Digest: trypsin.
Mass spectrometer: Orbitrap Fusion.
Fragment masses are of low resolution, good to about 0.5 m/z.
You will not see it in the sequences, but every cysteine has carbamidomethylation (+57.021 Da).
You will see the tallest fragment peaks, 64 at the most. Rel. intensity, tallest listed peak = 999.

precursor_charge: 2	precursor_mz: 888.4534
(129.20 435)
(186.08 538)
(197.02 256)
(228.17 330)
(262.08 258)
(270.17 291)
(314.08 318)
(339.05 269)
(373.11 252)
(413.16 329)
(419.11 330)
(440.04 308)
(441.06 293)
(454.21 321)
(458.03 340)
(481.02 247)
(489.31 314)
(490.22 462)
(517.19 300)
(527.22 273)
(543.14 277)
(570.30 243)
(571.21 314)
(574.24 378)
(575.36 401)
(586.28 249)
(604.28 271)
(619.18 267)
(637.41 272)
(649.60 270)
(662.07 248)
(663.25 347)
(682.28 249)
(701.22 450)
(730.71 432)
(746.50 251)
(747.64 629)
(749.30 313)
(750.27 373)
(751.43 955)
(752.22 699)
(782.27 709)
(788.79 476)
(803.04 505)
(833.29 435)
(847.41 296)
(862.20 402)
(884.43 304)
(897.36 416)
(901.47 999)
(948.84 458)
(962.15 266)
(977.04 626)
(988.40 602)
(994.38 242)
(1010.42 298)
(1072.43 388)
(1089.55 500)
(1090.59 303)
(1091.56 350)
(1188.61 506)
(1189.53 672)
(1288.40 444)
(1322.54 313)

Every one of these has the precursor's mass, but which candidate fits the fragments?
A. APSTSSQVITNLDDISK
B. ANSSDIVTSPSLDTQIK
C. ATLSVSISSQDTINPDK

B = ANSSDIVTSPSLDTQIK.

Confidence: firm
Peak assignments: 186.08 (b2), 489.31 (y4), 570.30 (b6-H2O), 571.21 (b6-NH3), 586.28 (y5-H2O), 604.28 (y5), 847.41 (a9), 901.47 (y8), 988.40 (y9), 1089.55 (y10), 1090.59 (y10 iso1), 1188.61 (y11)